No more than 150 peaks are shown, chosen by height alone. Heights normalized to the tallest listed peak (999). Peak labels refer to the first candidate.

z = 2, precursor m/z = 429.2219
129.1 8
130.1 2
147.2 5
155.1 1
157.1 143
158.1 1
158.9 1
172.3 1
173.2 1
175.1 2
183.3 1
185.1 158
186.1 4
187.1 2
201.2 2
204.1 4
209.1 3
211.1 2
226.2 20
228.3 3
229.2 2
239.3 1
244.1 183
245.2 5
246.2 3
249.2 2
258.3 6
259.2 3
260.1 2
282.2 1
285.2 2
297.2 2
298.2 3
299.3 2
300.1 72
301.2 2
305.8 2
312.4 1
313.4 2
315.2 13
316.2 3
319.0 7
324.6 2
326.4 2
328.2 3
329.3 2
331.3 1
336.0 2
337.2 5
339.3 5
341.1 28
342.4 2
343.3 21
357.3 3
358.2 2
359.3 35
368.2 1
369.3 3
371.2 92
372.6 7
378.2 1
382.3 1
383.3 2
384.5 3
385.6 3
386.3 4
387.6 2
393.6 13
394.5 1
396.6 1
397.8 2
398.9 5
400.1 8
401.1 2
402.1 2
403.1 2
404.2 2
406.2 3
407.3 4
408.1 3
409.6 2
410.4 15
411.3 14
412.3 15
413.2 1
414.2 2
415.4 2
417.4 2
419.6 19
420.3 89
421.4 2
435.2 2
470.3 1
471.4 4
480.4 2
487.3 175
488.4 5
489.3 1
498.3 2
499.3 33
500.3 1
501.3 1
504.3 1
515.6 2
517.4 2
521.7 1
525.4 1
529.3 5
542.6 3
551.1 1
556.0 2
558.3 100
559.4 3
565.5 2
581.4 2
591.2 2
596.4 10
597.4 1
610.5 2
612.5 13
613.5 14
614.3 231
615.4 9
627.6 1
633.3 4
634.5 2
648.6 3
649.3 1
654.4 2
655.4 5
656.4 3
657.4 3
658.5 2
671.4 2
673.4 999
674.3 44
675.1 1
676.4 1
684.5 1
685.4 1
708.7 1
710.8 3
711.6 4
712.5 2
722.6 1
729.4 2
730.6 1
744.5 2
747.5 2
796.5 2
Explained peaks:
244.1 y2
359.3 y3
487.3 y5
558.3 y6
673.4 y7
185.1 b2
300.1 b3
371.2 b4
499.3 b6
614.3 b7
341.1 y3-H2O
157.1 a2
343.3 a4
420.3 prec-H2O 2+
488.4 y5 iso1
500.3 b6 iso1
559.4 y6 iso1
615.4 b7 iso1
674.3 y7 iso1
Sequences that fit:
* AIDAGADPK (confident)
PTMs: none
Formula: C36H60N10O14
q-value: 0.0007
Protein: Pyruvate:ferredoxin oxidoreductase (SAMN02745229_01393, A0A1M5XY24)
Location: 601-609
Taxon: Butyrivibrio fibrisolvens

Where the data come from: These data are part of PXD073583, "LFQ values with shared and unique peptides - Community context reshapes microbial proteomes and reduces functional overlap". Conditions of this sample: medium: YCFA medium. Enzyme: trypsin. Acquired with CID fragmentation. The fragment scans are low resolution (about ±0.5 m/z).